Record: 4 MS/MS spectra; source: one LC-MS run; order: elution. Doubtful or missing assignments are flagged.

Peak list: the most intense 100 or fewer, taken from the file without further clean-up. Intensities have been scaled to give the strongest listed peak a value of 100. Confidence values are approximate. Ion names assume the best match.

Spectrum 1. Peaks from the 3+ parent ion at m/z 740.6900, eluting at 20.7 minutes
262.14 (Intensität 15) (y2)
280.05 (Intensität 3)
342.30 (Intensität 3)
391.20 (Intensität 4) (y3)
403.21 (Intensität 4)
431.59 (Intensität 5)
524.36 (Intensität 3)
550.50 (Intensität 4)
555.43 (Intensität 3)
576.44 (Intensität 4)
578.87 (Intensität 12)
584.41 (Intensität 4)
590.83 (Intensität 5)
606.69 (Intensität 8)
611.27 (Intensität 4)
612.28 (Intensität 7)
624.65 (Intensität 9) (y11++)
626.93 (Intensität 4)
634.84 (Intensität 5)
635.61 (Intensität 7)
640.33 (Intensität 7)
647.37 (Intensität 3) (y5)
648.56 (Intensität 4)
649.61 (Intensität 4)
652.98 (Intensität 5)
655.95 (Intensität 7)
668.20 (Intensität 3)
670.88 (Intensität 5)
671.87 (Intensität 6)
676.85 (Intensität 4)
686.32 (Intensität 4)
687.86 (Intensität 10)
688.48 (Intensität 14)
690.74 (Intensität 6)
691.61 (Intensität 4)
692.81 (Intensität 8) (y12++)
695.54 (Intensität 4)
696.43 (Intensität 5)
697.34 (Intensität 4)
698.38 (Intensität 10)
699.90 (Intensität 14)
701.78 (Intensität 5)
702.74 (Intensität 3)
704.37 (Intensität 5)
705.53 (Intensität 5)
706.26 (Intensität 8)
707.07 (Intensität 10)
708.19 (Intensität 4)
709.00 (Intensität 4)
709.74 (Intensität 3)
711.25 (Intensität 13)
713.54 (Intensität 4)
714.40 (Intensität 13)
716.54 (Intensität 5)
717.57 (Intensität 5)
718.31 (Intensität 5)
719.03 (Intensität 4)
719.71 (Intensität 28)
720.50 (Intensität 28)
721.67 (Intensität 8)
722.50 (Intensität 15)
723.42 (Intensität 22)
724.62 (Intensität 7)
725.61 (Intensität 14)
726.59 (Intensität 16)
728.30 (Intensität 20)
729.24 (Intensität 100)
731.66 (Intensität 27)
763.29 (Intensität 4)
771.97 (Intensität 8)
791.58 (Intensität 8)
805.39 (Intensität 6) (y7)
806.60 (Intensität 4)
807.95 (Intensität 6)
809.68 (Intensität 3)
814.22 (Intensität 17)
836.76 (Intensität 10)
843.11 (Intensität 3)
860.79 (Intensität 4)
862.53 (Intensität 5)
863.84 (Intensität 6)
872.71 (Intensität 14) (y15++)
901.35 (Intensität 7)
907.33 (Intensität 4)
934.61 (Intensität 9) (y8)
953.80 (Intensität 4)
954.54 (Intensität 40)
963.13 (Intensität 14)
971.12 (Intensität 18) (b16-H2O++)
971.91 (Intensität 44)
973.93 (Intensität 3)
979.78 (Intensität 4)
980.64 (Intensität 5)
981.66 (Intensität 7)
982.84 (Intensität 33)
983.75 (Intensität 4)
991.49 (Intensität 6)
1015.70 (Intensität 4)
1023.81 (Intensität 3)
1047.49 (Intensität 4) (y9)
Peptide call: [+57.0215]-QKYEETHAELEASQKESR [long shot]; else QK[+57.0215]YEETHAELEASQKESR [long shot]; else QKYE[+57.0215]ETHAELEASQKESR [long shot]
Too few site-determining ions to place the modification firmly.

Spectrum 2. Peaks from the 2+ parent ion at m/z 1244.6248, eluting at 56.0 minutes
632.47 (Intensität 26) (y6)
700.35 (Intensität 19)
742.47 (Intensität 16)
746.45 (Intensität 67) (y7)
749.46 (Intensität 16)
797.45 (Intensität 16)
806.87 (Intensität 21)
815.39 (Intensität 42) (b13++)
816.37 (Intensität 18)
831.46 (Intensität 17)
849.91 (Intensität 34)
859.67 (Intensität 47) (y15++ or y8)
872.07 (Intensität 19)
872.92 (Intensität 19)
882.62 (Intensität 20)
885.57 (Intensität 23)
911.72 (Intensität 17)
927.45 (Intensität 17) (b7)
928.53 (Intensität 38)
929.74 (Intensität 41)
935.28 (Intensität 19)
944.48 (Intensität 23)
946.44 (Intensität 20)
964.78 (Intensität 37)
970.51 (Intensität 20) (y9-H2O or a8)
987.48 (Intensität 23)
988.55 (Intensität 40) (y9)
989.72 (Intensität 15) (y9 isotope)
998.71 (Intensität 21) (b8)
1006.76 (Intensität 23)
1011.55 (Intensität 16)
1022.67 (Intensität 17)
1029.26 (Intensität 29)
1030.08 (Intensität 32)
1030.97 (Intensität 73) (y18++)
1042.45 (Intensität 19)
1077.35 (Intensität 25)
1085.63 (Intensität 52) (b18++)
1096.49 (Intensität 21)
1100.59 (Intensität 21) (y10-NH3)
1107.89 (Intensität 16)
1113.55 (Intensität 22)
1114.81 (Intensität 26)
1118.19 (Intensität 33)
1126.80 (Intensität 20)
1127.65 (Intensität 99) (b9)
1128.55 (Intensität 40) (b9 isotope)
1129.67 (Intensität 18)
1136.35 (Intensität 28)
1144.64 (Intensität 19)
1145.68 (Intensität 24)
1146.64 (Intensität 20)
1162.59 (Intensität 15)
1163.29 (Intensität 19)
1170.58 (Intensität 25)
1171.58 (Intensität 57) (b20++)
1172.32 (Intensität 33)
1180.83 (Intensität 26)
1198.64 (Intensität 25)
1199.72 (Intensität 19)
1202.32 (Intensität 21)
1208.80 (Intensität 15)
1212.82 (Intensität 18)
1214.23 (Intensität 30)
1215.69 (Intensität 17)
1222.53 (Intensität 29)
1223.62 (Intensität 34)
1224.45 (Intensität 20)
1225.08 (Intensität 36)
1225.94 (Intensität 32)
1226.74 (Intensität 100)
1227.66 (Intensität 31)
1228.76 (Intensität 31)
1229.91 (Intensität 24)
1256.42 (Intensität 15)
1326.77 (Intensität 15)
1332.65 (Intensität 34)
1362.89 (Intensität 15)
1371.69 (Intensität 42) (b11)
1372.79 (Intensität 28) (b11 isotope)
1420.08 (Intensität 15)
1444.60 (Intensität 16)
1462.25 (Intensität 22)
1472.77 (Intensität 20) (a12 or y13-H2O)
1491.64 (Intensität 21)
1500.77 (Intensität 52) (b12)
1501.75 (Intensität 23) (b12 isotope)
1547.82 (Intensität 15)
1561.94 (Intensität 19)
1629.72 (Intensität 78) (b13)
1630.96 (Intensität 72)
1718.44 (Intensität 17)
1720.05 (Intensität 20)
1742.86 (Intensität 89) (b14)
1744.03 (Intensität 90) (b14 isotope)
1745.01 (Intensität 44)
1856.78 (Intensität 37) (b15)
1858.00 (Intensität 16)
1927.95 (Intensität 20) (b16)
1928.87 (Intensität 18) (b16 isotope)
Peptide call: IK[+57.0215]ELTERAEDEEEINAELTAK [long shot]; else [+57.0215]-IKELTERAEDEEEINAELTAK [long shot]; else IKE[+57.0215]LTERAEDEEEINAELTAK [long shot]
Too few site-determining ions to place the modification firmly.

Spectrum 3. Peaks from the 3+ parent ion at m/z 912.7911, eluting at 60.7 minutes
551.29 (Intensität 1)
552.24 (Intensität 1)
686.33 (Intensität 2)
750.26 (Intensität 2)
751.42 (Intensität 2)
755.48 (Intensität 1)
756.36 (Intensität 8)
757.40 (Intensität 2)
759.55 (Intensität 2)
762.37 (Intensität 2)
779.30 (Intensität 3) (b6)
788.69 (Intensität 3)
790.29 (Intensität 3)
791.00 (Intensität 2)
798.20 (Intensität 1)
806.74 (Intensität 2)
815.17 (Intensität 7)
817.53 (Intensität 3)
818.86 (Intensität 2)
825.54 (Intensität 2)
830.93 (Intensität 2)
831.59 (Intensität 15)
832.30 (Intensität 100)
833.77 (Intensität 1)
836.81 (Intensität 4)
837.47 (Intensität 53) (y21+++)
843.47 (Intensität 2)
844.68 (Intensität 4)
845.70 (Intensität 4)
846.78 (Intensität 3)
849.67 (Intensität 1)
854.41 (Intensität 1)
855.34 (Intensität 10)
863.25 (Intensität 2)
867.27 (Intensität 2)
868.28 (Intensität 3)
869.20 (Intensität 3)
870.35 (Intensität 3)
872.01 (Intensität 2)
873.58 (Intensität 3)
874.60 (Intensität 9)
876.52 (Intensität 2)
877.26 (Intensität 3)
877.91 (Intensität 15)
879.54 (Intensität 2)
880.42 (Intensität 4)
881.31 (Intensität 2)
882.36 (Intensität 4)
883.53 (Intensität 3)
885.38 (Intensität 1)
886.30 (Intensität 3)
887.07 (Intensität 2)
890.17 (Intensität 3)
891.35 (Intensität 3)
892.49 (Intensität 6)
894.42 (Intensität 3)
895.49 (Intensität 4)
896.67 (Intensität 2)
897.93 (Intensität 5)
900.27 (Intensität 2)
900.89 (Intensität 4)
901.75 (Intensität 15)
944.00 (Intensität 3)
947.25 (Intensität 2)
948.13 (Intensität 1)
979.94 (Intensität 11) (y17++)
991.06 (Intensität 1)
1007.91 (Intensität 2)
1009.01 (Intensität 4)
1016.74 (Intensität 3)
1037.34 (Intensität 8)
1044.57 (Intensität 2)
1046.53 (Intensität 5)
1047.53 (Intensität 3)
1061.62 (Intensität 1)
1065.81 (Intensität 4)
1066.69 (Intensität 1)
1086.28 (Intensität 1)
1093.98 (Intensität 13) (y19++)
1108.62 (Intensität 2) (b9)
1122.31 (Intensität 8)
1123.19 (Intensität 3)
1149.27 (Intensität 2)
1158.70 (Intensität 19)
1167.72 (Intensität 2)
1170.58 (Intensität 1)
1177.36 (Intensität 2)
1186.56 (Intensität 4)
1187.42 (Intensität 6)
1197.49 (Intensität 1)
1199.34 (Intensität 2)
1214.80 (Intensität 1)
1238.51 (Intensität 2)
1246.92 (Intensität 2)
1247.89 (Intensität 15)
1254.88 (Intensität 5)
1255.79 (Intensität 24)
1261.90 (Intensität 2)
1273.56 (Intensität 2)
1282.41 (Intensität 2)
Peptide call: VQHE[+57.0215]LDEAEERADIAESQVNKLR [long shot]; else VQHELD[+57.0215]EAEERADIAESQVNKLR [long shot]; else VQH[+57.0215]ELDEAEERADIAESQVNKLR [long shot]; else [+57.0215]-VQHELDEAEERADIAESQVNKLR [long shot]
Too few site-determining ions to place the modification firmly.

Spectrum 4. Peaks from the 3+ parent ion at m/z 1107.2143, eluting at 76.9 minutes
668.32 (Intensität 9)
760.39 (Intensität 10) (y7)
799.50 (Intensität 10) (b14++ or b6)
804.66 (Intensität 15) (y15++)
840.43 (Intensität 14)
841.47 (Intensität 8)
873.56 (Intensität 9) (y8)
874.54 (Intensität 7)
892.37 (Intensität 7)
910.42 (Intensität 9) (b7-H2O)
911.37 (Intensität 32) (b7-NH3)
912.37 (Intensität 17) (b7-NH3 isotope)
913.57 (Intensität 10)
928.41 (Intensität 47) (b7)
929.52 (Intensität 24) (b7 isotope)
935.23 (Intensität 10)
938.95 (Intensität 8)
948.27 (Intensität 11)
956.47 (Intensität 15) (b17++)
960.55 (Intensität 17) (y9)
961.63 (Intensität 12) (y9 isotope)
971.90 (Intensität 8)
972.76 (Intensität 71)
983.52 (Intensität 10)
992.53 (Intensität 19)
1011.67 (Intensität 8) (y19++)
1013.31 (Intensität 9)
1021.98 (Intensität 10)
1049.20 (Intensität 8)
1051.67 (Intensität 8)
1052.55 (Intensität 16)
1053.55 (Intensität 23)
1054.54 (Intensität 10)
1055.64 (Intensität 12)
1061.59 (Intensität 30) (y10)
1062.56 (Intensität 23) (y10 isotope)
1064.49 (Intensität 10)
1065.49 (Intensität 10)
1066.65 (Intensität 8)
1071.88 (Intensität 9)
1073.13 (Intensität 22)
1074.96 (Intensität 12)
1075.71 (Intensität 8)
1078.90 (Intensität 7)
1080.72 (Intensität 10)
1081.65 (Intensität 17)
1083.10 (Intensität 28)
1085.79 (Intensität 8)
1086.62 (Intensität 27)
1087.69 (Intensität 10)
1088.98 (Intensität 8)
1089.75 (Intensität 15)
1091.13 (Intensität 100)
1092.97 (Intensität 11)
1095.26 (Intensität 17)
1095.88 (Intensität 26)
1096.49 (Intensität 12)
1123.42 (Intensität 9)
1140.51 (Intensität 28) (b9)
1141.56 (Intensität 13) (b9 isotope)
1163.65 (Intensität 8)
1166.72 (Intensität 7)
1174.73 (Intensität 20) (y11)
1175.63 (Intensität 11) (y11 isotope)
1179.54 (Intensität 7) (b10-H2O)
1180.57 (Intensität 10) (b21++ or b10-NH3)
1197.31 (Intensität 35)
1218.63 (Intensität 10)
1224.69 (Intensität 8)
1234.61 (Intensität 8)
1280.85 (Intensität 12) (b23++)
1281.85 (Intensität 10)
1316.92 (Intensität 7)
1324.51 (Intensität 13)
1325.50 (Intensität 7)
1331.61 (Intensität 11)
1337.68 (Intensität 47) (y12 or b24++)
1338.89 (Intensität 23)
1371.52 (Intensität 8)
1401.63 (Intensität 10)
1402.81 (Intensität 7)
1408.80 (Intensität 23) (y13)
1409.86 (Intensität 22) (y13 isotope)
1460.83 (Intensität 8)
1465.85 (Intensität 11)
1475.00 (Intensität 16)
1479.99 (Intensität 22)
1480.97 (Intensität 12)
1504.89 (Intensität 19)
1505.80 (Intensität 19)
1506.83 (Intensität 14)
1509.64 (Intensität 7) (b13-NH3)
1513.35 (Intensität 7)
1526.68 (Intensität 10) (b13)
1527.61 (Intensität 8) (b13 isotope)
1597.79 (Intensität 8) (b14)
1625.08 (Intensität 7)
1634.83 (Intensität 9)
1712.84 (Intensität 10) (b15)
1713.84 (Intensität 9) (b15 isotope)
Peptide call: [+57.0215]-QREEQAEPDGTEVADKAAYLTSLNSADLLK [long shot]; else QREEQAE[+57.0215]PDGTEVADKAAYLTSLNSADLLK [long shot]; else QRE[+57.0215]EQAEPDGTEVADKAAYLTSLNSADLLK [long shot]; else QREE[+57.0215]QAEPDGTEVADKAAYLTSLNSADLLK [long shot]
Too few site-determining ions to place the modification firmly.

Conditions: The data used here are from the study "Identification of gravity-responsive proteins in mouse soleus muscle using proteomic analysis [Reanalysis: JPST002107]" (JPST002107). Source species: Mus musculus. Recorded for this sample: strain: C57BL/6J; material: soleus muscle; treatment: hindlimb unloading. Protease: trypsin. MS instrument: LTQ Orbitrap Elite. Fragment tolerance: 0.5 m/z.